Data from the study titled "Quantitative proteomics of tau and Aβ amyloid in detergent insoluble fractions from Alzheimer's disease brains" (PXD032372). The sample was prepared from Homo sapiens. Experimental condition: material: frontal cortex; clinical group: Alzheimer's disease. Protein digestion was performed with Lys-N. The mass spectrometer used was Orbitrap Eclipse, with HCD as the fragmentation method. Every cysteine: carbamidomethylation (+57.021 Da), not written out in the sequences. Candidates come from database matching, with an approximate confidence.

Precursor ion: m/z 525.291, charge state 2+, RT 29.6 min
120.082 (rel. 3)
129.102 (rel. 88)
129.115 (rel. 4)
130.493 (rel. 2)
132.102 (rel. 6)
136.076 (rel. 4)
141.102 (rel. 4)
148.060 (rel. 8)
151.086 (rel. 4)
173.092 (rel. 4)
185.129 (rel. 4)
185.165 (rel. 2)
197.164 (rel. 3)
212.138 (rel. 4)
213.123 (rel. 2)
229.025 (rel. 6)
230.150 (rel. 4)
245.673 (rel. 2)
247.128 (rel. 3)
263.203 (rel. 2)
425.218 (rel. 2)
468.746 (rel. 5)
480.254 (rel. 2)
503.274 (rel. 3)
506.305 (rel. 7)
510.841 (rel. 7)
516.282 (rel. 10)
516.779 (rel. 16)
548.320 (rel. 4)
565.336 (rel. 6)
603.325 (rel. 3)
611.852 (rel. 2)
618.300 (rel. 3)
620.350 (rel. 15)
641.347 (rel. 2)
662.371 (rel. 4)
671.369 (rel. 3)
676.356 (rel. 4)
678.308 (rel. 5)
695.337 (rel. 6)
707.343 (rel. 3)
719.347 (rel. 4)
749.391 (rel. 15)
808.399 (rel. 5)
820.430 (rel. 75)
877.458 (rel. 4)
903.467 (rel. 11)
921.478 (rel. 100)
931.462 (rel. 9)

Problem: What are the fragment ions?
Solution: y6 at 820.43, y7 +T at 921.48, b2 +KT at 230.15, b4 +YL at 506.31, b5 +N at 620.35, b7 +PW at 903.47, y1-H2O at 129.10, b2-H2O at 212.14, b2-NH3 at 213.12, precursor-H2O++ at 516.28, precursor-NH3++ at 516.78, Imm-Y at 136.08

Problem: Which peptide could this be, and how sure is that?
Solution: KTYLNPWK
Conf.: 95%
Other candidates: nothing close